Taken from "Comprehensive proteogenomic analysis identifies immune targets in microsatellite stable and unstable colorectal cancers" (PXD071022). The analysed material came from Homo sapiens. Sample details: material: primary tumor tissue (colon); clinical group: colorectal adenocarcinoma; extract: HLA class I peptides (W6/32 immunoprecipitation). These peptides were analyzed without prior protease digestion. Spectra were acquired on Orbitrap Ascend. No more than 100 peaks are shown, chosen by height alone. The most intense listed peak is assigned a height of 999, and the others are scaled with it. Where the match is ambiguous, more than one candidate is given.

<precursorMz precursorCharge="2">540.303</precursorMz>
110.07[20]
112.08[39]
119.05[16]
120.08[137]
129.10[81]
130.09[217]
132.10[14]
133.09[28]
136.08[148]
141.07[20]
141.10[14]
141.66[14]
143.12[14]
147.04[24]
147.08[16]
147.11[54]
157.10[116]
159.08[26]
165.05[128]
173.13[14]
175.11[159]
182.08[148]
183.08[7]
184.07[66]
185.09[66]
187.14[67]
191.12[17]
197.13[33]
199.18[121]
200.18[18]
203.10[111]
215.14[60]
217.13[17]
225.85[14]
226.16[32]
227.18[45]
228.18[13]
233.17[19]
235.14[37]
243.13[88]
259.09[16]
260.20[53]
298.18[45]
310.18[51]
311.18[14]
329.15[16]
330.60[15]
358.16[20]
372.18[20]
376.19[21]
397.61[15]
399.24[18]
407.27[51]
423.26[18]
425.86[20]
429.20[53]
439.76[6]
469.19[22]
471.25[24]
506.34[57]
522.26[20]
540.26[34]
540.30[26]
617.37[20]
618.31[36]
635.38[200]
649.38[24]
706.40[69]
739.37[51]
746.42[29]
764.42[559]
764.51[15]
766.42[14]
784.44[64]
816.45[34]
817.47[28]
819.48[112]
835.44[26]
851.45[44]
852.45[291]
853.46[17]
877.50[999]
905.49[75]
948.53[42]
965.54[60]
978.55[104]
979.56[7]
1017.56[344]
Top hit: TTLEEVFLK (99%)
Theoretical neutral mass: 1078.5910 Da
Share of listed intensity explained: 53%
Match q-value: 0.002
From protein: ATP-binding cassette sub-family A member 2 (ABCA2, Q9BZC7)
Organism: Homo sapiens
Neutral mass: 1078.591 Da
Order taken from the database: none
Labelled peaks: 877.50 y7+, 764.42 y6+, 130.09 y1-NH3+, 635.38 y5+, 175.11 a2+, 120.08 Imm-F, 203.10 b2+, 978.55 y8+, 243.13 LE internal, 129.10 y1-H2O+, 187.14 TL-CO internal, 185.09 b2-H2O+, 215.14 TL internal, 506.34 y4+, 147.11 y1+, 260.20 y2+, 407.27 y3+, 298.18 b3-H2O+, 197.13 TL-H2O internal, 471.25 LEEV internal, 376.19 EVF internal, 617.37 y5-H2O+, 358.16 EEV internal, 372.18 LEE internal, 259.09 EE internal, 979.56 y8+ M+1